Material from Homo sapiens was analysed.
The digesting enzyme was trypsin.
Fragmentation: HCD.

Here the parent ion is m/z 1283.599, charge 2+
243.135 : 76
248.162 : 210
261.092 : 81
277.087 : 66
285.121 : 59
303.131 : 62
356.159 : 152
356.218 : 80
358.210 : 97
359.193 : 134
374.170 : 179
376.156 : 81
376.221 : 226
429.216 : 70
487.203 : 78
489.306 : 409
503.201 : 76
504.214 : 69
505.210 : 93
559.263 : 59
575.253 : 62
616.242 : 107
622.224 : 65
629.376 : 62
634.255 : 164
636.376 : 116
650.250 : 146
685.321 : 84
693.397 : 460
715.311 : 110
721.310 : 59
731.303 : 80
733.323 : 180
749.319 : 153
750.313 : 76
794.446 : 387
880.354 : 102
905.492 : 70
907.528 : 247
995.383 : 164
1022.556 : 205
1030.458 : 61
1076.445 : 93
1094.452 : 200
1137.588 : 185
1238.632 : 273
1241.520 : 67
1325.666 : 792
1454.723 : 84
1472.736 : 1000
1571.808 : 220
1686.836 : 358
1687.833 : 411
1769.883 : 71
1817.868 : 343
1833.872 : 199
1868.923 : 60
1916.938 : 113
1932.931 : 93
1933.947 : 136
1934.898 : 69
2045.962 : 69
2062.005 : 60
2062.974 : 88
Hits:
- SSAGAMEVM(+15.99)DVFSTDDLTGFLQTK - fairly high, 95%
Mods: oxidation on M9 | Chemical formula: C109H172N26O41S2 | Calculated mass: 2565.1615 Da | Intensity explained: 79% | Source protein: rRNA methyltransferase 1, mitochondrial (MRM1, Q6IN84) | Precursor neutral mass: 2565.183 Da | Order taken from the database: S1-G4, T23-K24
Assignments: 1472.736 y13; 1325.666 y12; 693.397 y6; 1687.833 y15 isotope; 489.306 y4; 794.446 y7; 1686.836 y15; 1238.632 y11; 907.528 y8; 376.221 y3; 1571.808 y14; 248.162 y2; 1022.556 y9; 1094.452 b11; 1833.872 y16; 1137.588 y10; 733.323 b8; 374.170 b5; 995.383 b10; 634.255 b7; 356.159 b5-H2O; 1933.947 y17 isotope; 359.193 y3-NH3; 636.376 y5; 715.311 b8-H2O; 616.242 b7-H2O; 880.354 b9; 358.210 y3-H2O; 505.210 b6; 1932.931 y17; 1076.445 b11-H2O; 1454.723 y13-H2O; 376.156 EVM(+15.99) internal; 261.092 ME internal; 487.203 b6-H2O; 1241.520 b12; 303.131 b4; 1030.458 b11-CH4SO; 285.121 b4-H2O